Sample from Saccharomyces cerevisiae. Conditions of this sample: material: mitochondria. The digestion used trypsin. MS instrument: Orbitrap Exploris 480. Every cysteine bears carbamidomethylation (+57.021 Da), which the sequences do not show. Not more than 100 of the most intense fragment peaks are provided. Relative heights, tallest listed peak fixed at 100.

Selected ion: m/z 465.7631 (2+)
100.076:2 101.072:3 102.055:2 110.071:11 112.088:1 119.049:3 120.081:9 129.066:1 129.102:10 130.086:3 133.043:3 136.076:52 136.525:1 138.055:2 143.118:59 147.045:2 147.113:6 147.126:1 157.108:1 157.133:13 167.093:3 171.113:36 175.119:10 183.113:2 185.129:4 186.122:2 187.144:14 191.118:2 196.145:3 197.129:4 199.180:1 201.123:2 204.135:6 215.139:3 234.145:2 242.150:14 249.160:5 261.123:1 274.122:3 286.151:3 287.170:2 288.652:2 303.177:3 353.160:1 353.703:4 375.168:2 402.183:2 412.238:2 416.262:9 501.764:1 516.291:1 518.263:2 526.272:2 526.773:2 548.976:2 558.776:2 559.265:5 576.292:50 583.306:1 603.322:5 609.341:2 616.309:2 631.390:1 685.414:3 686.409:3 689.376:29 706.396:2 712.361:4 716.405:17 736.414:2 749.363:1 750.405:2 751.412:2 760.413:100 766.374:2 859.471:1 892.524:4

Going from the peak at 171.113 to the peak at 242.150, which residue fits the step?
The gap comes to 71.037. The residue that fits is alanine (A), residue mass 71.037.

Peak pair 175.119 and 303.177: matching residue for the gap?
Observed difference: 128.058. Matching residue: glutamine (Q). Residue mass: 128.059.

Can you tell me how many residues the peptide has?
Length: 8 residues.

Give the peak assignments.
760.413	y6
143.118	a2
576.292	y4
171.113	b2
689.376	y5
242.150	b3
157.133	int(AI-CO)
175.119	y1
416.262	y3
559.265	y4-NH3
185.129	int(AI)
303.177	y2
286.151	y2-NH3
274.122	int(IC)
101.072	Imm-Q
133.043	Imm-C(cam)
402.183	int(CLQ)
288.652	y4^2
157.108	y1-H2O
112.088	Imm-R-NH3

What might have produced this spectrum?
AVAICLQR
Confidence: near certain
Alternative assignments: -

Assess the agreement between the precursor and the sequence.
The m/z calculates to 465.7631, so the error is 0.0 ppm.

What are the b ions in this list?
b2 and b3.